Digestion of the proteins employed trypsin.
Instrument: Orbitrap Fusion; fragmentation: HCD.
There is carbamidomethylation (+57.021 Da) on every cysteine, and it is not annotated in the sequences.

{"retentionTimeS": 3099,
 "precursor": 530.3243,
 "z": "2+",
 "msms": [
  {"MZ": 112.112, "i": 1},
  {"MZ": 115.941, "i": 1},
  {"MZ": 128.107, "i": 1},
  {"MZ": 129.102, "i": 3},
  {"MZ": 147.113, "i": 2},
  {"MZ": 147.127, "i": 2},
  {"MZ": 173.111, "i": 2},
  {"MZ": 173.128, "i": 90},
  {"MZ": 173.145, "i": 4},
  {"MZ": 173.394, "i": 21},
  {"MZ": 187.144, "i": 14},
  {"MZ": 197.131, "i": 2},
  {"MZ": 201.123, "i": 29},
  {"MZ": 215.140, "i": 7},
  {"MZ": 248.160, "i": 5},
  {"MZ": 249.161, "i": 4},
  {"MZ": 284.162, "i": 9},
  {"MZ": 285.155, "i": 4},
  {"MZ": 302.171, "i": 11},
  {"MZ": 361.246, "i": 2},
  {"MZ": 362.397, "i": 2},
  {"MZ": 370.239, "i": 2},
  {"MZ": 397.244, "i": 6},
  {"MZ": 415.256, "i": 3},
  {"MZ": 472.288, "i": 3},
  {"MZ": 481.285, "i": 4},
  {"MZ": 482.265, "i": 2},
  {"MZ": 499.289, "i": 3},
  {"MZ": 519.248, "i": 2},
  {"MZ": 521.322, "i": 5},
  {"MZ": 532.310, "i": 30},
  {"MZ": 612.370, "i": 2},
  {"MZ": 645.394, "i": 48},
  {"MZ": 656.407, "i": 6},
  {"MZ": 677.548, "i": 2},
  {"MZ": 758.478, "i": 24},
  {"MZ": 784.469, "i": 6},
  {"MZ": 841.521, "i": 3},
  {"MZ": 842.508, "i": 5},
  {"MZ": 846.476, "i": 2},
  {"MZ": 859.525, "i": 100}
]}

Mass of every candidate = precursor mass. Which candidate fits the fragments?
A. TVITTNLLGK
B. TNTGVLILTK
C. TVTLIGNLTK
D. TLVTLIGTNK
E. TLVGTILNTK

Answer: C, TVTLIGNLTK. The counts of b and y ions that match are 5 for A, 3 for B, 10 for C, 5 for D and 3 for E.

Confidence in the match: secure, 99%
Annotated peaks: y(1) (147.11) | y(2) (248.16) | y(3) (361.25) | y(5) (532.31) | y(6) (645.39) | y(7) (758.48) | y(8) (859.53) | b(2) (201.12) | b(3) (302.17) | b(4) (415.26) | y(1)-H2O (129.10) | y(8)-H2O (841.52) | b(3)-H2O (284.16) | b(4)-H2O (397.24) | a(2) (173.13) | p-H2O++ (521.32) | TL-CO internal (187.14) | TL-H2O internal (197.13) | TL internal (215.14) | IGN internal (285.16)